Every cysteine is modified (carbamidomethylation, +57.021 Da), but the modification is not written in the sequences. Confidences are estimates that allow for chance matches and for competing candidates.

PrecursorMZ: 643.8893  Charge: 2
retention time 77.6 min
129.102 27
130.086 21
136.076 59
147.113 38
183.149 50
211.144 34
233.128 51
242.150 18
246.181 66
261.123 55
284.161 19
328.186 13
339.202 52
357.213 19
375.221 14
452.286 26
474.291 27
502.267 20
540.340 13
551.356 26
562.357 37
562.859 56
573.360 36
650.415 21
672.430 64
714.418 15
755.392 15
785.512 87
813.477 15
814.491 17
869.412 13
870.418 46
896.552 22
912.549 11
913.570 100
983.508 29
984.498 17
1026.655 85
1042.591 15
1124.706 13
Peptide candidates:
#1 YPLQLVVVEVK - near certain
Modifications: none
Chemical formula: C62H103N13O16
Monoisotopic mass: 1285.7646 Da
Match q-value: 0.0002
Neutral mass: 1285.764 Da
Residues whose order the peaks leave open: none
Assignments:
129.102 27 y1-H2O
130.086 21 y1-NH3
136.076 59 imm Y
147.113 38 y1
183.149 50 int(PL-CO)
211.144 34 int(PL)
233.128 51 a2
242.150 18 int(LQ)
246.181 66 y2
261.123 55 b2
284.161 19 ?
328.186 13 int(VVE)
339.202 52 int(PLQ)
357.213 19 y3-H2O
375.221 14 y3
452.286 26 int(PLQL)
474.291 27 y4
502.267 20 b4
540.340 13 ?
551.356 26 int(PLQLV)
562.357 37 y10^2
562.859 56 ?
573.360 36 y5
650.415 21 ?
672.430 64 y6
714.418 15 b6
755.392 15 ?
785.512 87 y7
813.477 15 b7
814.491 17 ?
869.412 13 ?
870.418 46 ?
896.552 22 y8-NH3
912.549 11 b8
913.570 100 y8
983.508 29 ?
984.498 17 ?
1026.655 85 y9
1042.591 15 ?
1124.706 13 ?

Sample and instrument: Sample origin: Drosophila melanogaster. Sample details: strain: w1118; material: sperm from seminal vesicles; time: 7 days old; medium: cornmeal medium. Protease for the digest: trypsin. Measured on Q Exactive.